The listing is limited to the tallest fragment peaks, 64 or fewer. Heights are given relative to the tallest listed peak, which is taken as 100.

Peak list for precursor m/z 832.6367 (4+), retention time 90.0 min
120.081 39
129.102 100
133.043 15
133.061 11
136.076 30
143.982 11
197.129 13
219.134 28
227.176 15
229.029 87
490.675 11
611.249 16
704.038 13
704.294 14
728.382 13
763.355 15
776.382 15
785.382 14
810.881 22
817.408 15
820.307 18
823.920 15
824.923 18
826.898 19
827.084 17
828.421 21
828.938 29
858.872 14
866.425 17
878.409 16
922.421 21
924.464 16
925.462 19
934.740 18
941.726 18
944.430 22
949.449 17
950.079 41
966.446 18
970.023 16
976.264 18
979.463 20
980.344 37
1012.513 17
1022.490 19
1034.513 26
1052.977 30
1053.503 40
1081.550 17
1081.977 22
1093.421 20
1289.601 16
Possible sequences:
* KEAESC[+57.0215]DC[+57.0215]LQGFQLTHSLGGGTGSGM[+15.9949]GTLLIS | 0.55
* KEAESC[+57.0215]DC[+57.0215]LQGFQLTHSLGGGTGSGM[+15.9949]GTLLLS | 0.05
Fragment annotation, assuming the first:
120.081: imm. F
133.043: imm. C(cam)
219.134: y2
490.675: b8(2+)
611.249: b10(2+)
704.294: b12-H2O(2+)
820.307: b7
980.344: b8
1034.513: y11-H2O
1052.977: b18(2+)
1093.421: b9

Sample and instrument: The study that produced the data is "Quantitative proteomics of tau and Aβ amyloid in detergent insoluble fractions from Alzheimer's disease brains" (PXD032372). In terms of species, the sample is from Homo sapiens. Recorded for this sample: material: frontal cortex; clinical group: Alzheimer's disease. Digestion of the proteins employed Lys-N. Acquired on Orbitrap Eclipse with HCD.